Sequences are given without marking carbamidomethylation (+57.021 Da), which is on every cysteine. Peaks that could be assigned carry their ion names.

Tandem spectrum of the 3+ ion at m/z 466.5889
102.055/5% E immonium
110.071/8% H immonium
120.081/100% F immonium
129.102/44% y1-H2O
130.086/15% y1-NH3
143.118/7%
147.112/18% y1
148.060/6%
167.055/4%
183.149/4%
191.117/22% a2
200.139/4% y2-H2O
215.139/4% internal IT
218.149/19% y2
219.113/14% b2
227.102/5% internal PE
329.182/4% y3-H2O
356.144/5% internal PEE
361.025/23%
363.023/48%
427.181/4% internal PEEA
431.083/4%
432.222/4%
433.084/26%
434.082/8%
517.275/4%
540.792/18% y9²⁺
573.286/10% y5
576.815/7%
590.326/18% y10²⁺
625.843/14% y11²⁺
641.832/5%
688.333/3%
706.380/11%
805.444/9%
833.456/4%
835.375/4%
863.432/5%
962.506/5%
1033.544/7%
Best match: FAVHRITPEEAK (near certain, 99%)
Theoretical neutral mass: 1396.7463 Da | Bonds covered: 6 of 11 | Protein: Small ribosomal subunit protein eS4, X isoform (RPS4X, P62701) | Residues: 109-120 | Organism: Homo sapiens | Observed mass: 1396.745 Da | Order not shown by the fragments: H4-T7, P8-E10

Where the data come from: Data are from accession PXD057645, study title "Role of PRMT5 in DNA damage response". The sample under study is from Homo sapiens. Protease: trypsin. Instrument: Orbitrap Exploris 240 (fragmentation by HCD).